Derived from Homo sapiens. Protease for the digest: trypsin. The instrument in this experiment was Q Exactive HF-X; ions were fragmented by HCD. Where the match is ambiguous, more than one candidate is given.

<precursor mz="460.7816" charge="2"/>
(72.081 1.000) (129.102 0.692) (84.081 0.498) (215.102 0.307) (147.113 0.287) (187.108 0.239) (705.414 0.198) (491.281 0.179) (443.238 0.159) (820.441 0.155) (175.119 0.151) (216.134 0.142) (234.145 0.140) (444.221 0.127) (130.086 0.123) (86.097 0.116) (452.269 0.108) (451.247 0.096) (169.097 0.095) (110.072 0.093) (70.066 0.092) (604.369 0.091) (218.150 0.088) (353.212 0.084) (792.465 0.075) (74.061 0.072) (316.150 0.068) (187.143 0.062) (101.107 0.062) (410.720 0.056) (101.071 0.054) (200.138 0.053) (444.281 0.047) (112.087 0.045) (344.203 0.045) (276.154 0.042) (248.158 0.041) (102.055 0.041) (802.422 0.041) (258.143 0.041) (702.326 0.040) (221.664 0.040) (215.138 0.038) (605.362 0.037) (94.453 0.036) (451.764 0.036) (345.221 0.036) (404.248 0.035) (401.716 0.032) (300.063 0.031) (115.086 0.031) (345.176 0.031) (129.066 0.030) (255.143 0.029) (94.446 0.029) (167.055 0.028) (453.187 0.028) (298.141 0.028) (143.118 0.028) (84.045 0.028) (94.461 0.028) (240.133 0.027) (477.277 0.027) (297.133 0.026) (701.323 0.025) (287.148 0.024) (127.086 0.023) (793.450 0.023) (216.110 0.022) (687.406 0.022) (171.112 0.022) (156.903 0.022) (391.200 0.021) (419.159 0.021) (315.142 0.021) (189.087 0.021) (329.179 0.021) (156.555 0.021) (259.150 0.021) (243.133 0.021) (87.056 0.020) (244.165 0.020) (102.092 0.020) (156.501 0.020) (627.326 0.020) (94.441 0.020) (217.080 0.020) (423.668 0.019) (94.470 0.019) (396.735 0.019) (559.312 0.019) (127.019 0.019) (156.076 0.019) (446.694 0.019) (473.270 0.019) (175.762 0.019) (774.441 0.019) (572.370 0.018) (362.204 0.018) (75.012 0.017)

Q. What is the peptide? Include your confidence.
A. KGYKPLSK
Reliability: 0.98

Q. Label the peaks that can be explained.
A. 147.113 -> y1, 234.145 -> y2, 444.281 -> y4, 572.370 -> y5, 792.465 -> y7, 396.735 -> y7²⁺, 477.277 -> b4, 687.406 -> b6, 774.441 -> b7, 129.102 -> y1-H2O, 130.086 -> y1-NH3, 216.134 -> y2-H2O, 169.097 -> b2-NH3, 101.107 -> a1, 452.269 -> parent-NH3²⁺, 70.066 -> immonium P, 84.081 -> immonium K-NH3, 86.097 -> immonium L/I
Likely co-fragmented peptide: VDTLSKEK (2+), giving 215.102 -> b2, 276.154 -> y2, 316.150 -> b3, 404.248 -> y3, 491.281 -> y4, 604.369 -> y5, 705.414 -> y6, 820.441 -> y7